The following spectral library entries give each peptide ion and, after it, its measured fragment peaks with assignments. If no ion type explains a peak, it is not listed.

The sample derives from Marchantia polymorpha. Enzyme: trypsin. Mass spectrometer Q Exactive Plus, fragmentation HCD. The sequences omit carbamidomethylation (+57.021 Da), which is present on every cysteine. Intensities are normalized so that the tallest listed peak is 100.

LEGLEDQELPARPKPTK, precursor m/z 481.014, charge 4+
101.071 6 Q immonium
102.055 34 E immonium
129.102 23 y1-H2O
130.086 9 y1-NH3
143.118 36 internal-GL-CO
147.112 15 y1
171.112 21 internal-GL
187.071 4 internal-EG
215.138 37 a2
243.133 23 b2
244.093 8 internal-DQ
298.856 7 y8³⁺
300.155 26 b3
325.198 4 internal-PAR
327.203 4 y3-H2O
345.212 17 y3
373.134 6 internal-EDQ
385.244 14 a4
399.251 3 y7²⁺
413.239 9 b4
415.182 5 internal-GLED
438.773 21 y8-H2O²⁺
447.779 100 y8²⁺
495.314 7 y9-H2O²⁺
504.320 29 y9²⁺
542.279 6 b5
550.344 7 internal-PARPK
559.836 10 y10-H2O²⁺
560.326 3 y10-NH3²⁺
568.842 26 y10²⁺
570.359 4 y5
624.359 21 y11-NH3²⁺
632.870 9 y11²⁺
657.310 5 b6
681.379 4 y12-H2O²⁺
690.386 14 y12²⁺
745.899 7 y13-H2O²⁺
754.904 19 y13²⁺
785.365 4 b7
894.547 22 y8
897.379 4 b8-NH3
914.404 3 b8
Estimated probability: 0.99

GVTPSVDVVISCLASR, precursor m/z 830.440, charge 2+
129.102 30 a2
157.097 39 b2
175.119 8 y1
258.144 29 b3
262.150 13 y2
266.149 18 internal-PSV-H2O
268.129 6 internal-TPS-H2O
284.160 10 internal-PSV
286.139 7 internal-TPS
399.185 40 internal-PSVD
446.270 9 y4
498.253 27 internal-PSVDV
523.286 12 b6-H2O
597.321 18 internal-PSVDVV
606.305 20 y5
638.312 6 b7-H2O
693.333 61 y6
701.869 77 y13²⁺
743.390 14 y14-H2O²⁺
752.391 31 y14²⁺
755.392 5 b8
806.416 80 y7
821.430 7 p-H2O²⁺
905.485 93 y8
1004.552 38 y9
1119.579 100 y10
1218.645 29 y11
1305.683 28 y12
1402.733 64 y13
Estimated probability: 0.99